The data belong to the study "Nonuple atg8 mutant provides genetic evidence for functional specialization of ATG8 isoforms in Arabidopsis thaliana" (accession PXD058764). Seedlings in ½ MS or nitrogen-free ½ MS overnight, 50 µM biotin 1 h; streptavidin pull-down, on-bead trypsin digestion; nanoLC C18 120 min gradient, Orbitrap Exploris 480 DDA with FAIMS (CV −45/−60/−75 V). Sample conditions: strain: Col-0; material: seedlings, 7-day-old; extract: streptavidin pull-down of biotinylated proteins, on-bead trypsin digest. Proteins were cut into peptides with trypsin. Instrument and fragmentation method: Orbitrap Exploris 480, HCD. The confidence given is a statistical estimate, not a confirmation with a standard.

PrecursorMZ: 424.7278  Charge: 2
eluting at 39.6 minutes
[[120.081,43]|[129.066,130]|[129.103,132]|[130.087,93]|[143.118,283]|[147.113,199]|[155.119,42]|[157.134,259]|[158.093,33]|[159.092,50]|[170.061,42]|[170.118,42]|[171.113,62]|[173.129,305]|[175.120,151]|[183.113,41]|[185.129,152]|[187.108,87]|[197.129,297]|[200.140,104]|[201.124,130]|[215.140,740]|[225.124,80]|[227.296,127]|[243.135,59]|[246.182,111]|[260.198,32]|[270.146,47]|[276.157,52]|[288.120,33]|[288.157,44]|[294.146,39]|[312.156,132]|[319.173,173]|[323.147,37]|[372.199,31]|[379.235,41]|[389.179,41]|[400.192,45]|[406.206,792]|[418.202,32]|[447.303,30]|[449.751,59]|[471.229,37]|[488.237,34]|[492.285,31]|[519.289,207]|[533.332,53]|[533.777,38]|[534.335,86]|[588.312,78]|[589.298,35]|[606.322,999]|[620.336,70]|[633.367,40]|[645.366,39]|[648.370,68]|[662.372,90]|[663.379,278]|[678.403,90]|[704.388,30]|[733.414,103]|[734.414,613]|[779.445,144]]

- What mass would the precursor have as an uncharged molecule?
  847.441 Da = 2 × (m/z − 1.00728).

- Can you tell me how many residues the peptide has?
  Number of residues: 8.

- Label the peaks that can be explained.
  606.32 [y6], 406.21 [y4], 215.14 [a2], 173.13 [IS-CO internal], 519.29 [y5], 319.17 [y3], 175.12 [y1], 312.16 [b3-H2O], 201.12 [IS internal], 225.12 [b2-H2O], 588.31 [y6-H2O], 243.14 [b2], 270.15 [SLS-H2O internal], 288.16 [SLS internal], 389.18 [y4-NH3], 183.11 [IS-H2O internal], 589.30 [y6-NH3], 158.09 [y1-NH3]

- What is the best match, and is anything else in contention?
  {"EISLSGSR": "very strong, 99%"}

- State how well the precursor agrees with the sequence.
  The error is +1.3 ppm relative to the theoretical m/z of 424.7272.

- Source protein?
  Diphosphomevalonate decarboxylase MVD1, peroxisomal (MVD1, O23722), residues 71 to 78; number of other genes with the same peptide: 6.